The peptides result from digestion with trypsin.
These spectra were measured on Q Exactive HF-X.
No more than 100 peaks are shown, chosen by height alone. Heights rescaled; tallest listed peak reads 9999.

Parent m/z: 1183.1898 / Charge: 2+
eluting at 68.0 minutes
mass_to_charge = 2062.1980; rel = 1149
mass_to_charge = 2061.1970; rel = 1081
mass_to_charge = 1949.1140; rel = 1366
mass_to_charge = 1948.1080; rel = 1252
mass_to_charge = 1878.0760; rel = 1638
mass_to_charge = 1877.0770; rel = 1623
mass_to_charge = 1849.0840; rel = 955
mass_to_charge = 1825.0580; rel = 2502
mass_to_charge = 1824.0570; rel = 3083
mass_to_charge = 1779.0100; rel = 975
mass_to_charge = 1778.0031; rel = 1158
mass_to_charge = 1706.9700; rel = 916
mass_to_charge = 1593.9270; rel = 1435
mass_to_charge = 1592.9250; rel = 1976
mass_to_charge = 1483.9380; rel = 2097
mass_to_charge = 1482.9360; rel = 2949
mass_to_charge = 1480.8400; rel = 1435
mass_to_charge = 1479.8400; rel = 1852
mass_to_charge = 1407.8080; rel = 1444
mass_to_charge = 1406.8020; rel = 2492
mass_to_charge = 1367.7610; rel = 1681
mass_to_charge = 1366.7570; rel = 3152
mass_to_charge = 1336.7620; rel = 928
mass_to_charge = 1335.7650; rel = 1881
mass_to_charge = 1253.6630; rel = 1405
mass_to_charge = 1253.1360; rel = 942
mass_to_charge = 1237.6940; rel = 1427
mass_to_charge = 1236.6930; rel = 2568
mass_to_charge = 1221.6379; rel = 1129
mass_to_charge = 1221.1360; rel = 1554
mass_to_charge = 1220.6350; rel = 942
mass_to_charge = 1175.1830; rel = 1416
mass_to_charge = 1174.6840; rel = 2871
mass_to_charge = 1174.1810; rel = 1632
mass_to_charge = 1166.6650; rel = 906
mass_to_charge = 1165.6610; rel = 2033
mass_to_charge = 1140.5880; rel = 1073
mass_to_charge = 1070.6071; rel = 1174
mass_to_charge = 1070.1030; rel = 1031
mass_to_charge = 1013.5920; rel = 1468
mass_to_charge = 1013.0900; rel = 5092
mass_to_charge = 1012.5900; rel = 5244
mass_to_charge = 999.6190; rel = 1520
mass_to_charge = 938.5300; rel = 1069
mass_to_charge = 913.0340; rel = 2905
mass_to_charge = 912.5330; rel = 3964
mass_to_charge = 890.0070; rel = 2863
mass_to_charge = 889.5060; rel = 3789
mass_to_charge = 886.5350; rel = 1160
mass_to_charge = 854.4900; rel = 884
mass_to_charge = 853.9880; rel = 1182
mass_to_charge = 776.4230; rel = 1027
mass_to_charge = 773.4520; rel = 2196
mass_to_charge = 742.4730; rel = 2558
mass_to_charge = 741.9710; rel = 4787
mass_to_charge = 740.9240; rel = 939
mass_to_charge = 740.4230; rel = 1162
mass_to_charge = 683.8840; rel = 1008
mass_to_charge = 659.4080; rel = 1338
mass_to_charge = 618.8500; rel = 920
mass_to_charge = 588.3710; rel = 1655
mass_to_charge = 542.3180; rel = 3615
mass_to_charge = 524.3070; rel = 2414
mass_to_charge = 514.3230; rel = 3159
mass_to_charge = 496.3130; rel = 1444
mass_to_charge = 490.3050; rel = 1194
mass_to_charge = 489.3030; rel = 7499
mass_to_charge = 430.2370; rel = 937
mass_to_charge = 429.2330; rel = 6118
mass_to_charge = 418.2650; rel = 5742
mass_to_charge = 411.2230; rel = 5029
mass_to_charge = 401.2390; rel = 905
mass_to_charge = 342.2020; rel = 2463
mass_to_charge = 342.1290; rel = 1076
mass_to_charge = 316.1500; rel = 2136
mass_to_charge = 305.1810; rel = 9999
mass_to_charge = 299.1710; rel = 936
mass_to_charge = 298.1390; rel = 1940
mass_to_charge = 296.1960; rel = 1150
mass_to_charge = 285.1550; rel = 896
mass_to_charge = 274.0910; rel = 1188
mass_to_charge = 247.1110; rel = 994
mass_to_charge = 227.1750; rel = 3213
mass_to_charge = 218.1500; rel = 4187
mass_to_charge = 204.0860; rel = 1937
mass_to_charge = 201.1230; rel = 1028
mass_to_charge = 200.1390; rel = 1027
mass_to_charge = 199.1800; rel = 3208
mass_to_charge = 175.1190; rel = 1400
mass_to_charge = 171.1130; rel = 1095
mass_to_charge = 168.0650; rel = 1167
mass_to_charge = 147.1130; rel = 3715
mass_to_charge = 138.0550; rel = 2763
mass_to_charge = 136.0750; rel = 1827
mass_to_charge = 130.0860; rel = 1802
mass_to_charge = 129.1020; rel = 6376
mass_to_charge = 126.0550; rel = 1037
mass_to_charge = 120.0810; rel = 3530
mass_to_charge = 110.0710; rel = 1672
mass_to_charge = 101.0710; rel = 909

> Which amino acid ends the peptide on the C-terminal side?
The residue is lysine (K).

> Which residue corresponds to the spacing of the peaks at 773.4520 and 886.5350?
The residue mass of leucine or isoleucine (L/I) is 113.0841, which matches the gap of 113.0830.

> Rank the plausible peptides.
LLDSLPEDTRLILLNAVALSAK
Assignment confidence: 0.99
Competing matches: nothing close

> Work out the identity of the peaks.
147.1130 y1 +K, 218.1500 y2 +A, 305.1810 y3 +S, 418.2650 y4 +L, 489.3030 y5 +A, 588.3710 y6 +V, 659.4080 y7 +A, 773.4520 y8 +N, 886.5350 y9 +L, 999.6190 y10 +L, 1482.9360 y14, 741.9710 y14(2+), 1824.0570 y17 +PED, 912.5330 y17(2+), 1012.5900 y19(2+) +SL, 1070.1030 y20(2+) +D, 227.1750 b2 +LL, 342.2020 b3 +D, 429.2330 b4 +S, 542.3180 b5 +L, 1140.5880 b10, 1253.6630 b11 +L, 1366.7570 b12 +I, 683.8840 b12(2+), 1479.8400 b13 +L, 740.4230 b13(2+), 1592.9250 b14 +L, 1706.9700 b15 +N, 853.9880 b15(2+), 1778.0031 b16 +A, 889.5060 b16(2+), 1877.0770 b17 +V, 1948.1080 b18 +A, 2061.1970 b19 +L, 129.1020 y1-H2O, 130.0860 y1-NH3, 200.1390 y2-H2O, 201.1230 y2-NH3, 401.2390 y4-NH3, 411.2230 b4-H2O, 524.3070 b5-H2O, 199.1800 a2, 514.3230 a5, 1849.0840 a17, 1174.1810 precursor-H2O(2+), 1174.6840 precursor-NH3(2+), 171.1130 AV internal, 285.1550 NAV internal, 298.1390 LDS-H2O internal, 299.1710 LNA internal, 316.1500 LDS internal, 342.1290 PED internal, 430.2370 b4 13C, 490.3050 y5 13C, 740.9240 b13(2+) 13C, 742.4730 y14(2+) 13C, 854.4900 b15(2+) 13C, 890.0070 b16(2+) 13C, 913.0340 y17(2+) 13C, 1013.0900 y19(2+) 13C, 1013.5920 y19(2+) 13C2, 1070.6071 y20(2+) 13C, 1175.1830 precursor-NH3(2+) 13C, 1367.7610 b12 13C, 1480.8400 b13 13C, 1483.9380 y14 13C, 1593.9270 b14 13C, 1779.0100 b16 13C, 1825.0580 y17 13C, 1878.0760 b17 13C, 1949.1140 b18 13C, 2062.1980 b19 13C